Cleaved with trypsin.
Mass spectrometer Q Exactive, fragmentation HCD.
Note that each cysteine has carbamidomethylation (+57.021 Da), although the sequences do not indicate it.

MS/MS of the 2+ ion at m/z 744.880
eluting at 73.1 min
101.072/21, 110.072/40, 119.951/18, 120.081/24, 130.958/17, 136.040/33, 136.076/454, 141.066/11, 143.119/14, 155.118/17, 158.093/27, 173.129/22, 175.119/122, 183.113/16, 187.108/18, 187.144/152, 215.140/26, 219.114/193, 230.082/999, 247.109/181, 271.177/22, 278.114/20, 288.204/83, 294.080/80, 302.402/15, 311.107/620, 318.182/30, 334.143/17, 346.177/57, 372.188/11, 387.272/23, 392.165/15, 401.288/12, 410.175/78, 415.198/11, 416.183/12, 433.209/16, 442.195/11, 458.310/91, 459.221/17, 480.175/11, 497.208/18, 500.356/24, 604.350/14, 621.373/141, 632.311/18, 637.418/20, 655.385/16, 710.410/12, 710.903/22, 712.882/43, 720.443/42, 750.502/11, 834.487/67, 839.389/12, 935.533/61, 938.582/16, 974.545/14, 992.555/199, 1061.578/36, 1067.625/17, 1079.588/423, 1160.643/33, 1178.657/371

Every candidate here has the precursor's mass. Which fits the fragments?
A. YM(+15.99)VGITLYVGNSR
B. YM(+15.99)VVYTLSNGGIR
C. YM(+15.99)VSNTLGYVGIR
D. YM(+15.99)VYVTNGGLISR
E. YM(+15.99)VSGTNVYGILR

E = YM(+15.99)VSGTNVYGILR. b and y ion matches: 6 for A, 6 for B, 8 for C, 5 for D and 14 for E.

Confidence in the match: very strong
Explained peaks:
136.076: Imm-Y
158.093: y1-NH3
175.119: y1
187.108: VS internal
247.109: b2-CH4SO
271.177: y2-NH3
288.204: y2
311.107: b2
334.143: M(+15.99)VS internal
346.177: b3-CH4SO
372.188: GTNV internal
392.165: b3-H2O
401.288: y3
410.175: b3
433.209: b4-CH4SO
458.310: y4
497.208: b4
604.350: y5-NH3
621.373: y5
712.882: prec-CH4SO++
720.443: y6
834.487: y7
935.533: y8
974.545: y9-H2O
992.555: y9
1061.578: y10-H2O
1079.588: y10
1160.643: y11-H2O
1178.657: y11